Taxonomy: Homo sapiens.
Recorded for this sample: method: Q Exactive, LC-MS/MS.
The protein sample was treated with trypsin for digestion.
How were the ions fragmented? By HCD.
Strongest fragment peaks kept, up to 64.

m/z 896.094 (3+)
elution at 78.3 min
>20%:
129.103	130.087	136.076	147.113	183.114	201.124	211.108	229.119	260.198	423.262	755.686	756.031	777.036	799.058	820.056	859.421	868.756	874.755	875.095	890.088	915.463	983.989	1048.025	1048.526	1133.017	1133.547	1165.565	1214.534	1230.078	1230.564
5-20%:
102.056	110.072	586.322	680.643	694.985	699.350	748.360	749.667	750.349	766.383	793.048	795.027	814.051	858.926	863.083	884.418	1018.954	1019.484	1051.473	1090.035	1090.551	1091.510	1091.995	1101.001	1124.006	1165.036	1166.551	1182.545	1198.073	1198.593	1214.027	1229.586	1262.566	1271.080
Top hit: EVESM(ox)GAHLNAYSTREHTAYYIK
P(correct): 99%
Modified residues: oxidation on M5
Chemical formula: C117H176N32O39S
Matched intensity: 63%
Bonds covered: 11 of 22
Neutral mass: 2685.260 Da
Annotated peaks: 102.056 a1, 110.072 Imm-H, 129.103 y1-H2O, 130.087 y1-NH3, 136.076 Imm-Y, 147.113 y1, 201.124 a2, 211.108 b2-H2O, 229.119 b2, 260.198 y2, 423.262 y3, 586.322 y4, 766.383 y12++, 777.036 y20+++, 820.056 y21+++, 858.926 y14++, 859.421 y14++ isotope, 874.755 parent-CH4SO+++, 875.095 parent-CH4SO+++ isotope, 890.088 parent-H2O+++, 915.463 y15++, 983.989 y16++, 1048.025 y18++, 1048.526 y18++ isotope, 1091.510 b11-CH4SO, 1124.006 b20-NH3++, 1214.027 b21++, 1214.534 b21++ isotope, 1229.586 y21++, 1230.078 y21++ isotope